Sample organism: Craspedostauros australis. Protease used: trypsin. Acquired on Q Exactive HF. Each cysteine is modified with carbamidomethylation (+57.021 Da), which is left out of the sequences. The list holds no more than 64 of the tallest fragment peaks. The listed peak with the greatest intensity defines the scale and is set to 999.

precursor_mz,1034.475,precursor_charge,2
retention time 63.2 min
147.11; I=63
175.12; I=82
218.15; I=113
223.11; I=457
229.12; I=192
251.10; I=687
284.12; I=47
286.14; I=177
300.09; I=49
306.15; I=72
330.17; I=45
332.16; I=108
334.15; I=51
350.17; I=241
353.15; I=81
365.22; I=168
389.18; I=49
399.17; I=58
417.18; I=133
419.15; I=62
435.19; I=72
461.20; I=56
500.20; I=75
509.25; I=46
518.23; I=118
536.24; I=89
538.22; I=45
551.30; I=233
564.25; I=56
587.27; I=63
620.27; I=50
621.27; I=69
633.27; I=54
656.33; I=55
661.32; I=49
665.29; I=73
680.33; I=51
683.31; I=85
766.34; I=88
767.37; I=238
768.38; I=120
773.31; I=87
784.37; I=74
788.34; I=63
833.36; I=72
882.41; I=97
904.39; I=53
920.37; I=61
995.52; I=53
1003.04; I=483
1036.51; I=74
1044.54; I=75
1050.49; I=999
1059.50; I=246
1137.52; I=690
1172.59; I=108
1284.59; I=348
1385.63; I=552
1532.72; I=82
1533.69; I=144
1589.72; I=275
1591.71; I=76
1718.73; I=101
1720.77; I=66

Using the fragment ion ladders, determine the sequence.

In neutral form, the 2+ precursor at m/z 1034.475 has a mass of 2066.935 Da.

y series (read from the C-terminus; start 19.018, water plus a proton):
y1 147.11: +128.09 = K
y2 218.15: +71.04 = A
y3 365.22: +147.07 = F
y4 551.30: +186.08 = W
y5 680.33: +129.03 = E
y6 767.37: +87.04 = S
y7 882.41: +115.04 = D
y9 1050.49: +168.08 = a mass that would fit A + P
y10 1137.52: +87.03 = S
y11 1284.59: +147.07 = F
y12 1385.63: +101.04 = T
y14 1589.72: +204.09 = a mass that would fit F + G
The gap from the last y ion to the whole peptide (MH+) is 478.22, which corresponds to a gap, left open

b series read N-terminus first; origin at a proton (1.007):
b2 251.10: +250.09 = a mass that would fit S + Y
b3 350.17: +99.07 = V
b ion 536.24: +186.07 = a mass that would fit W, or A + D, or E + G
b ion 683.31: +147.07 = F

Across the two ladders, b 350.17 to the complement of y 1589.72: 129.06 = E
Across the two ladders, b 536.24 to the complement of y 1589.72: 57.01 = G

Putting the steps together: [gap 250.09]VEGFTFS[gap 168.08]DSEWFAK. This is not a full sequence.

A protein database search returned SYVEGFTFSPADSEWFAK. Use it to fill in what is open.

Gap 250.09 -> SY (250.095)
Gap 168.08 -> PA (168.090)
Whole peptide: calculated 2066.926 Da, measured 2066.935.

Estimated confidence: 0.99
Peak labels: 1050.49 [y9], 1137.52 [y10], 251.10 [b2], 1385.63 [y12], 223.11 [a2], 1284.59 [y11], 1589.72 [y14], 350.17 [b3], 767.37 [y6], 551.30 [y4], 229.12 [int. VE], 286.14 [int. VEG], 365.22 [y3], 518.23 [b5-H2O], 218.15 [y2], 332.16 [b3-H2O], 882.41 [y7], 536.24 [b5], 766.34 [b7-H2O], 683.31 [b6], 1532.72 [y13], 500.20 [int. PADSE], 665.29 [b6-H2O], 306.15 [int. GFT], 147.11 [y1], 461.20 [b4-H2O], 680.33 [y5], 284.12 [int. PAD]